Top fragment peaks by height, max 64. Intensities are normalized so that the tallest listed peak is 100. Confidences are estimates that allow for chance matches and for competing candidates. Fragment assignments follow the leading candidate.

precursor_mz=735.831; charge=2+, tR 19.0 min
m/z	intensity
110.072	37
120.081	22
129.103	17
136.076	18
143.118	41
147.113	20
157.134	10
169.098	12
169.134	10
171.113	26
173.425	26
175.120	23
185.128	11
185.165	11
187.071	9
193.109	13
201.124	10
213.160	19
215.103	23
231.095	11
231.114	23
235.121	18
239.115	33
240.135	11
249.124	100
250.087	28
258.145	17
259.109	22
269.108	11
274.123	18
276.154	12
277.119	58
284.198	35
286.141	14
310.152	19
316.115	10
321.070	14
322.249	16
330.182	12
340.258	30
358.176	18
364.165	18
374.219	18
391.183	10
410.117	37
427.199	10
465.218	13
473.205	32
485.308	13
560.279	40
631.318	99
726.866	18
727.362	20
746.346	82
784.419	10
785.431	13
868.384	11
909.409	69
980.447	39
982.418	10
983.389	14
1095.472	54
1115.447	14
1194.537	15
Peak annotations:
* 175.12 = y1 +R
* 374.22 = y3 +AQ
* 560.28 = y5 +GE
* 631.32 = y6 +A
* 746.35 = y7 +D
* 909.41 = y8 +Y
* 980.45 = y9 +A
* 1095.47 = y10 +D
* 1194.54 = y11 +V
* 277.12 = b2 +EF
* 259.11 = b2-H2O
* 358.18 = b3-H2O
* 473.21 = b4-H2O
* 249.12 = a2
* 187.07 = int DA
* 215.10 = int VD
* 286.14 = int VDA
* 120.08 = immonium F
* 136.08 = immonium Y
First choice: EFVDAYDAGEAQR (confidence 99%)
Modified residues: none
Chemical formula: C63H91N17O24
Calculated monoisotopic mass: 1469.6423 Da
Bonds covered: 9 of 12
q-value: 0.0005
Precursor neutral mass: 1469.647 Da
Peptide ends: one end was not made by the enzyme
Residues whose order the peaks leave open: E1-F2, G9-E10, A11-Q12

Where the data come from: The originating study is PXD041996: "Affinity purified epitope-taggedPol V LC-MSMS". The sample comes from Arabidopsis thaliana. Sample details: strain: T87 cell line; material: cultured cells; genotype: stably expressing 3xFLAG-10xHis-NRPE1 and GFP; extract: anti-FLAG affinity purified Pol V complex; medium: JPL3 medium. Cleaved with trypsin. The mass spectrometer used was Q Exactive, with HCD as the fragmentation method.